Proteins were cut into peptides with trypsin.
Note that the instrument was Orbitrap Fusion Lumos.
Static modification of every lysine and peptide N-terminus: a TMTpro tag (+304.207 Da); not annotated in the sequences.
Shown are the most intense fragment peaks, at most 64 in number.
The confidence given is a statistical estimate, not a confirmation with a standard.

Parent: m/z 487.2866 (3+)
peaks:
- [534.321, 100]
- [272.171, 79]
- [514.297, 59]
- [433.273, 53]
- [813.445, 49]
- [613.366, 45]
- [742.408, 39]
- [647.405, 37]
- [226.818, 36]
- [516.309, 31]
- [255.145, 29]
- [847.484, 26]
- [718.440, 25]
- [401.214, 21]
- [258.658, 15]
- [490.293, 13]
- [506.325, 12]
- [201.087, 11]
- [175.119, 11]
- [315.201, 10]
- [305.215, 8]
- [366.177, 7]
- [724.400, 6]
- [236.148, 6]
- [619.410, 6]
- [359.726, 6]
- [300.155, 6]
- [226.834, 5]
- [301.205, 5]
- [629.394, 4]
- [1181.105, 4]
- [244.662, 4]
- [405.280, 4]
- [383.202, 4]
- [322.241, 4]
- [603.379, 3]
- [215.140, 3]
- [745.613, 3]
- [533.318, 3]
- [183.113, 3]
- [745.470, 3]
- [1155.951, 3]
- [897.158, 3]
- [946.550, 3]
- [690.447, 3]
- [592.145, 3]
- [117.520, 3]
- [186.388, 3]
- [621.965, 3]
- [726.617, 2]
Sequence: QTLAEVIEPR [99%]
Cleavages seen: 9 of 9
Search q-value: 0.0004
Order not fixed by the main ion series: none
Peaks accounted for: 175.119 y1 | 272.171 y2 | 401.214 y3 | 514.297 y4 | 613.366 y5 | 742.408 y6 | 813.445 y7 | 433.273 b1 | 534.321 b2 | 647.405 b3 | 718.440 b4 | 847.484 b5 | 946.550 b6 | 255.145 y2-NH3 | 383.202 y3-H2O | 724.400 y6-H2O | 516.309 b2-H2O | 629.394 b3-H2O | 405.280 a1 | 506.325 a2 | 619.410 a3 | 690.447 a4 | 201.087 int AE | 215.140 int TL | 300.155 int AEV | 305.215 cleaved tag